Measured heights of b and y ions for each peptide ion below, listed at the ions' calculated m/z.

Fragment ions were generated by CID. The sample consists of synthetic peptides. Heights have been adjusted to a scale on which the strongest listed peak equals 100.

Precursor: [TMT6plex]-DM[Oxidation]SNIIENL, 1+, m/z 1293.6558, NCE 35
```
1048.5182 = 100 b7
919.4756 = 94 b6
1162.5612 = 83 b8
806.3916 = 82 b5
693.3075 = 35 b4
601.3555 = 8 y5
492.2325 = 6 b2
579.2646 = 4 b3
715.3985 = 3 y6
949.4659 = 3 y8
```

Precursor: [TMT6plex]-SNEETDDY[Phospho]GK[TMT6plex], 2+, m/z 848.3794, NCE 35
```
791.3538 = 100 y4
676.3268 = 76 y3
790.3781 = 71 b5
905.4050 = 66 b6
1020.4319 = 51 b7
906.3807 = 43 y5
689.3303 = 34 b4
376.2757 = 31 y1
1007.4284 = 24 y6
560.2878 = 21 b3
690.2819 = 16 y9^2
431.2452 = 13 b2
433.2972 = 10 y2
1136.4711 = 6 y7
1379.5565 = 6 y9
1320.4830 = 5 b9
317.2022 = 4 b1
1265.5135 = 4 y8
568.7391 = 3 y7^2
1263.4615 = 3 b8
504.2179 = 2 y6^2
633.2604 = 1 y8^2
```

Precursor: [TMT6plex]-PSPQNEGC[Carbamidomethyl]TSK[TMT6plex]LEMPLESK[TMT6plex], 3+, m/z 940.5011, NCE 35
```
802.4872 = 100 y5
1009.5080 = 71 b14^2
1203.6241 = 57 y17^2
822.9244 = 46 b11^2
879.4664 = 46 b12^2
1179.0977 = 37 b17^2
463.3078 = 34 y2
969.5256 = 31 y13^2
943.9877 = 29 b13^2
882.4518 = 26 b6
1062.5703 = 20 y7
1175.6543 = 20 y8
376.2757 = 17 y1
414.2550 = 17 b2
592.3503 = 14 y3
705.4344 = 11 y4
1114.5764 = 11 b16^2
1247.1401 = 11 y18^2
753.4092 = 9 b5
766.9598 = 9 y9^2
810.4758 = 9 y10^2
860.9996 = 9 y11^2
933.5276 = 9 y6
1222.6138 = 9 b18^2
1287.5837 = 9 b10
639.3663 = 6 b4
1034.0470 = 6 y14^2
1058.0344 = 6 b15^2
1091.0684 = 6 y15^2
1099.5040 = 6 b8
1200.5516 = 6 b9
```

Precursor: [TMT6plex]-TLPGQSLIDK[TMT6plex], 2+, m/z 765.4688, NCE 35
```
1086.6356 = 100 y8
376.2757 = 76 y1
1154.6619 = 61 b9
444.3019 = 46 b2
331.2179 = 27 b1
491.3027 = 16 y2
604.3867 = 12 y3
726.4348 = 12 b5
804.5028 = 12 y5
1039.6349 = 12 b8
600.3635 = 11 y9^2
926.5508 = 11 b7
1199.7197 = 11 y9
717.4708 = 10 y4
543.8215 = 8 y8^2
989.5829 = 8 y7
813.4668 = 5 b6
598.3762 = 4 b4
932.5614 = 4 y6
541.3547 = 2 b3
402.7551 = 1 y5^2
```

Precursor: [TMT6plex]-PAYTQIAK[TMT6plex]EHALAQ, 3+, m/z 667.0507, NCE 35
```
730.9293 = 100 b9^2
799.4587 = 75 b10^2
927.0379 = 54 b13^2
834.9773 = 46 b11^2
836.9647 = 38 y13^2
891.5193 = 25 b12^2
539.2936 = 21 y5
790.4297 = 21 b5
561.3234 = 12 b3
548.8193 = 8 y8^2
605.3613 = 8 y9^2
903.5137 = 8 b6
974.5508 = 8 b7
331.1976 = 4 y3
398.2601 = 4 b2
402.2347 = 4 y4
801.4460 = 4 y12^2
1025.5941 = 4 y7
1096.6312 = 4 y8
```

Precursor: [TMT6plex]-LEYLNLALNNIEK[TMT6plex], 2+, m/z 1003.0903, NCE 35
```
975.5712 = 100 b6
1030.6094 = 73 y7
862.4872 = 63 b5
959.5723 = 61 y6
1046.6084 = 59 b7
846.4882 = 56 y5
1257.7365 = 52 y9
635.3602 = 42 b3
748.4443 = 42 b4
472.2969 = 39 b2
1159.6924 = 33 b8
1143.6935 = 30 y8
376.2757 = 28 y1
1370.8204 = 26 y10
732.4453 = 23 y4
1533.8838 = 23 y11
505.3183 = 18 y2
1629.9049 = 18 b12
1273.7354 = 16 b9
1500.8623 = 15 b11
1387.7783 = 12 b10
1662.9264 = 12 y12
618.4024 = 11 y3
343.2543 = 10 b1
515.8083 = 2 y7^2
831.9669 = 2 y12^2
```